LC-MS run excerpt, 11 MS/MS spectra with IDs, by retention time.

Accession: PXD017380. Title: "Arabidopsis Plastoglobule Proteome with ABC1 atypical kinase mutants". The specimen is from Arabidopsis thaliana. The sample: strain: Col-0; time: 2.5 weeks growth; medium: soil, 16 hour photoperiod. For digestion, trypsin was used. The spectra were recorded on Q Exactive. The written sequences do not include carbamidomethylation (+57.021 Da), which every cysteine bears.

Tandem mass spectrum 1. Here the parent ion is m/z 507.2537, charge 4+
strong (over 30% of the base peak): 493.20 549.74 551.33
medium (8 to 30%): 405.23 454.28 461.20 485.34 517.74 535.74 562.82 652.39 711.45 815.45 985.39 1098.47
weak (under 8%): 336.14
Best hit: M(ox)HVEHGYDLIYTPHVAK - 0.90
Assignments: 405.23 PHVA internal | 454.28 y4 | 493.20 b8++ | 549.74 b9++ | 551.33 y5 | 815.45 y7 | 985.39 b8 | 1098.47 b9

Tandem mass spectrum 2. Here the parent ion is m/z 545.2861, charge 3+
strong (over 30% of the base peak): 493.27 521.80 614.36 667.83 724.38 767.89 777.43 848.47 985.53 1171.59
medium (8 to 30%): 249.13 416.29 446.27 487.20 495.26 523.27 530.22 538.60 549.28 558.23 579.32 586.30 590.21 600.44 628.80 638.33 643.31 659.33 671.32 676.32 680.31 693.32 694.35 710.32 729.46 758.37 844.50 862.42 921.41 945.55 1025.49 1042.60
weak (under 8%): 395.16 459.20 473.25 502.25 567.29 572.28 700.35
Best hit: VSIYGEHAYPATVAR - 0.99
Assignments: 446.27 y4 | 493.27 y9++ | 549.28 y10-NH3++ | 586.30 y11++ | 614.36 y6 | 659.33 y12-NH3++ | 667.83 y12++ | 724.38 y13++ | 767.89 y14++ | 777.43 y7 | 848.47 y8 | 985.53 y9 | 1171.59 y11

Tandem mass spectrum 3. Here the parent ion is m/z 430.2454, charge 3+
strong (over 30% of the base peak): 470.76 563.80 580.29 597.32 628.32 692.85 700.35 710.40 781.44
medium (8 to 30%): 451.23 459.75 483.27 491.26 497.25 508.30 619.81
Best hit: KLEHALQFFR - 0.90
Assignments: 451.23 LEHA internal | 459.75 y7++ | 491.26 b4-NH3 | 508.30 b4 | 580.29 y4-NH3 | 597.32 y4 | 710.40 y5 | 781.44 y6

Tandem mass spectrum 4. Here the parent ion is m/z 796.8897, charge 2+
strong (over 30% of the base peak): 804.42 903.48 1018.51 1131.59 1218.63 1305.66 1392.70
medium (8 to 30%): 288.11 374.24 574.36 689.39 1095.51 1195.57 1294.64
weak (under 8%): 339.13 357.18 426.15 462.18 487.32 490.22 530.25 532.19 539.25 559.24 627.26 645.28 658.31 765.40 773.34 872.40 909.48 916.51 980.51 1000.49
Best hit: AESSSLDVDDSLQVK - 0.99
Assignments: 374.24 y3 | 462.18 b5 | 487.32 y4 | 574.36 y5 | 689.39 y6 | 804.42 y7 | 903.48 y8 | 1000.49 y9-H2O | 1018.51 y9 | 1131.59 y10 | 1218.63 y11 | 1305.66 y12 | 1392.70 y13

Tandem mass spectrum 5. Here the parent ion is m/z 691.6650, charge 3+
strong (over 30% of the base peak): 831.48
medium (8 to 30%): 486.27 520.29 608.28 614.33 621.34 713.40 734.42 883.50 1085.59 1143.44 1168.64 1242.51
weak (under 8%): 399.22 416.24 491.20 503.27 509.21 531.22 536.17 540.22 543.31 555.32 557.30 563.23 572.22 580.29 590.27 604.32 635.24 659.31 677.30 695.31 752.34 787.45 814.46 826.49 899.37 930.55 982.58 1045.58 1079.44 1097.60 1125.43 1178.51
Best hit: EHNGAVSGM(ox)EDVPITPFTR - 0.99
Assignments: 416.24 y7++ | 491.20 b5-H2O | 509.21 b5 | 520.29 y4 | 563.23 b11-H2O++ | 572.22 b11++ | 580.29 a6 | 590.27 b6-H2O | 604.32 y5-NH3 | 608.28 b6 | 621.34 y5 | 677.30 b7-H2O | 695.31 b7 | 734.42 y6 | 752.34 b8 | 814.46 y7-NH3 | 831.48 y7 | 899.37 b9 | 930.55 y8 | 1045.58 y9 | 1079.44 b11-CH4SO | 1125.43 b11-H2O | 1143.44 b11 | 1178.51 b12-CH4SO | 1242.51 b12

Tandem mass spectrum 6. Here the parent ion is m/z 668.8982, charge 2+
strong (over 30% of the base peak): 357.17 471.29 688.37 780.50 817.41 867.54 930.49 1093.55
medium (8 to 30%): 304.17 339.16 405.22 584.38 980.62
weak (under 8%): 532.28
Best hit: ENLISPVLPQVK - 0.90
Assignments: 471.29 y4 | 584.38 y5 | 780.50 y7 | 867.54 y8 | 980.62 y9

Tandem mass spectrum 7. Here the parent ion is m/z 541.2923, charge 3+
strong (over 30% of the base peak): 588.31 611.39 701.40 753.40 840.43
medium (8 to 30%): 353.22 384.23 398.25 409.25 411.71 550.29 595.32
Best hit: INGLVDGISGTWYVK - 0.90
Assignments: 398.25 b4 | 409.25 y3 | 411.71 y7-H2O++ | 753.40 y6 | 840.43 y7

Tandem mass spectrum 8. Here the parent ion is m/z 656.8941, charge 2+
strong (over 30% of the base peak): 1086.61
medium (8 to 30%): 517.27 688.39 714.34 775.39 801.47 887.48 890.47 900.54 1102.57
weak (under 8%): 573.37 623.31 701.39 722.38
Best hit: LLGEVLDEALLK - 0.90
Assignments: 573.37 y5 | 688.39 y6 | 801.47 y7 | 900.54 y8 | 1086.61 y10

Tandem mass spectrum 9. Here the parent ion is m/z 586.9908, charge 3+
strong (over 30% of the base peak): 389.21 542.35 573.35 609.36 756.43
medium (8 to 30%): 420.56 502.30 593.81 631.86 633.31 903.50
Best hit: FLQLAPGEFFFTTLK - 0.90
Assignments: 389.21 b3 | 502.30 b4 | 573.35 b5 | 593.81 y10++ | 609.36 y5 | 756.43 y6 | 903.50 y7

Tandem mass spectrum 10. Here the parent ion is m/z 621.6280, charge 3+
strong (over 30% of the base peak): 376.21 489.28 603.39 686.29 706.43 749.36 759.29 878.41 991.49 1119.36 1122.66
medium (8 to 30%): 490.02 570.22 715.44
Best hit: WDDVNELLEEMLSNR - 0.90
Assignments: 489.28 y4 | 749.36 y6 | 759.29 b6 | 878.41 y7 | 991.49 y8

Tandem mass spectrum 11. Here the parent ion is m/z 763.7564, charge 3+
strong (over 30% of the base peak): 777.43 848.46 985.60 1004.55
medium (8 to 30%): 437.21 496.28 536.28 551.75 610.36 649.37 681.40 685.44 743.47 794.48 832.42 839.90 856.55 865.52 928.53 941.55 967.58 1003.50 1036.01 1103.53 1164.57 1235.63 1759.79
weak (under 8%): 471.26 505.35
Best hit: IFPIALSQALACGVAGAIVFDR - 0.90
Assignments: 437.21 y3 | 536.28 y4 | 610.36 PIALSQ internal | 649.37 y5 | 777.43 y7 | 848.46 y8 | 941.55 b9 | 1004.55 y10 | 1164.57 y11 | 1235.63 y12